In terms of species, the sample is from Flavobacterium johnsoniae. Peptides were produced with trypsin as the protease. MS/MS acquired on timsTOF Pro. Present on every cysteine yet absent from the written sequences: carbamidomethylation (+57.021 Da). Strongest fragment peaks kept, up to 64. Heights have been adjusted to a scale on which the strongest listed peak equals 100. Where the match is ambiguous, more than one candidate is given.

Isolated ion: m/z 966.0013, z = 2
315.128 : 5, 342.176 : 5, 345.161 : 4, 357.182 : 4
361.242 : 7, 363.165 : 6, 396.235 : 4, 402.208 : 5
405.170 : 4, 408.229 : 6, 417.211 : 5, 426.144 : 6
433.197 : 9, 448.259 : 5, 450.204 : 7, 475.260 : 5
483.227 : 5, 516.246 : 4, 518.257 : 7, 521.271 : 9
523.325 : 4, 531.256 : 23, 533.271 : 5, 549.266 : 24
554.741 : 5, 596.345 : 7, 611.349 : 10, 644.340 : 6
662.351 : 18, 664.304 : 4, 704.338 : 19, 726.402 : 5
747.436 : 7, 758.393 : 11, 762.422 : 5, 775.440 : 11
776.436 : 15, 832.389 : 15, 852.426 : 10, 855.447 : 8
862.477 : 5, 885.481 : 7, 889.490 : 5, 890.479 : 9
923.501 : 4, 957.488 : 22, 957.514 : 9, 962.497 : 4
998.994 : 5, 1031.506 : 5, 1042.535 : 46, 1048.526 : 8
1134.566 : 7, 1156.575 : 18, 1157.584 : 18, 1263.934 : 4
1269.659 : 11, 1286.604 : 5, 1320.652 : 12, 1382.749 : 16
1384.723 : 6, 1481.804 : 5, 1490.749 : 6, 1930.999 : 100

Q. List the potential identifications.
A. FSQSVILNPLQWQNEK (0.99)

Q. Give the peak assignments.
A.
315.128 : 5 [unknown], 342.176 : 5 [unknown], 345.161 : 4 [b3-H2O], 357.182 : 4 [unknown]
361.242 : 7 [unknown], 363.165 : 6 [b3], 396.235 : 4 [unknown], 402.208 : 5 [unknown]
405.170 : 4 [unknown], 408.229 : 6 [unknown], 417.211 : 5 [unknown], 426.144 : 6 [unknown]
433.197 : 9 [unknown], 448.259 : 5 [unknown], 450.204 : 7 [b4], 475.260 : 5 [unknown]
483.227 : 5 [unknown], 516.246 : 4 [unknown], 518.257 : 7 [y4], 521.271 : 9 [a5]
523.325 : 4 [unknown], 531.256 : 23 [b5-H2O], 533.271 : 5 [unknown], 549.266 : 24 [b5]
554.741 : 5 [unknown], 596.345 : 7 [unknown], 611.349 : 10 [unknown], 644.340 : 6 [b6-H2O]
662.351 : 18 [b6], 664.304 : 4 [unknown], 704.338 : 19 [y5], 726.402 : 5 [unknown]
747.436 : 7 [a7], 758.393 : 11 [b7-NH3], 762.422 : 5 [unknown], 775.440 : 11 [b7]
776.436 : 15 [unknown], 832.389 : 15 [y6], 852.426 : 10 [unknown], 855.447 : 8 [unknown]
862.477 : 5 [unknown], 885.481 : 7 [unknown], 889.490 : 5 [b8], 890.479 : 9 [unknown]
923.501 : 4 [unknown], 957.488 : 22 [precursor-NH3^2], 957.514 : 9 [unknown], 962.497 : 4 [unknown]
998.994 : 5 [unknown], 1031.506 : 5 [unknown], 1042.535 : 46 [y8], 1048.526 : 8 [unknown]
1134.566 : 7 [unknown], 1156.575 : 18 [y9], 1157.584 : 18 [y9+i], 1263.934 : 4 [unknown]
1269.659 : 11 [y10], 1286.604 : 5 [unknown], 1320.652 : 12 [unknown], 1382.749 : 16 [y11]
1384.723 : 6 [unknown], 1481.804 : 5 [y12], 1490.749 : 6 [unknown], 1930.999 : 100 [precursor]
Probably co-isolated: VNQVGLSVSGGFDYFITK (2+), giving b3 342.176, y3 361.242, b6 611.349, y12 1320.652, y14 1490.749